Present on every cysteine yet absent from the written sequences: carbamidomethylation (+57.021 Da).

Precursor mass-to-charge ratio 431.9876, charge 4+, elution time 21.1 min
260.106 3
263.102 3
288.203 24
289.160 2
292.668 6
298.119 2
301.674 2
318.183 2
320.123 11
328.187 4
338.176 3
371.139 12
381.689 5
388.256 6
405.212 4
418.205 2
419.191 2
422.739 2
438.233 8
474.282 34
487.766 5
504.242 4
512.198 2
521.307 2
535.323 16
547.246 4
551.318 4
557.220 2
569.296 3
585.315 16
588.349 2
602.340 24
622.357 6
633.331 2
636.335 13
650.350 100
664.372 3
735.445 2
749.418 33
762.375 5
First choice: FKAQIYVLSKEEGGR
Confidence in the match: 0.90
Not ruled out: -
Modified residues: none; Elemental formula: C78H125N21O23; Precursor mass error: -2.6 ppm; Intensity explained: 10%; Cleavages seen: 8 of 14; Neutral mass: 1723.921 Da
Peaks accounted for:
289.160,y3
338.176,y6++
381.689,y7++
418.205,y4
438.233,y8++
487.766,y9++
547.246,y5
569.296,y10++
588.349,b5
762.375,y7

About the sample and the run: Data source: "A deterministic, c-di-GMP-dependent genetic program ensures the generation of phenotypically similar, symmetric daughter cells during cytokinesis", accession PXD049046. Organism(s): Myxococcus xanthus. The sample was digested using trypsin. The mass spectrometer used was Orbitrap Exploris 480, with HCD as the fragmentation method.